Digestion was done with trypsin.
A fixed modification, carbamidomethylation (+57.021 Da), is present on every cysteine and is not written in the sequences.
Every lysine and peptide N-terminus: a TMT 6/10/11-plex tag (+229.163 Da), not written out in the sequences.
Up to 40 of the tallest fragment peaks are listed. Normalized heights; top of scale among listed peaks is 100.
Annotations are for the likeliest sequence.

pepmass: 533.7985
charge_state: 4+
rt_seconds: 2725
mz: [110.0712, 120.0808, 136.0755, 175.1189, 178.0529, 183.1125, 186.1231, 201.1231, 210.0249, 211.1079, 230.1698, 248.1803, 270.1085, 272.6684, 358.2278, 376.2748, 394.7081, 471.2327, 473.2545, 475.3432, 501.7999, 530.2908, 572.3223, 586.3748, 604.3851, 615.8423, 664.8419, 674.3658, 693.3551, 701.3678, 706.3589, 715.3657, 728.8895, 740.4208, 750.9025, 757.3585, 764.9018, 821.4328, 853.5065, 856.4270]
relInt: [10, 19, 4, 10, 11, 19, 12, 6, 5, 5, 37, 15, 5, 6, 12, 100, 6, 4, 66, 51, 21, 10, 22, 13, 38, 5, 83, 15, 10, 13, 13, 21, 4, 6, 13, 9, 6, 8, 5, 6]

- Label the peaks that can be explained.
  imm. F	120.0808
int. TV-H2O	183.1125
int. TV	201.1231
tag ion	230.1698
int. PGD	270.1085
b1	358.2278
y1	376.2748
b2	473.2545
y2	475.3432
b7^2	530.2908
b3	572.3223
y3-H2O	586.3748
y3	604.3851
b10^2	664.8419
b11-H2O^2	706.3589
b11^2	715.3657
b12^2	764.9018

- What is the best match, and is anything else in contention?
  QDVPSFRPGDTVEVK (0.99)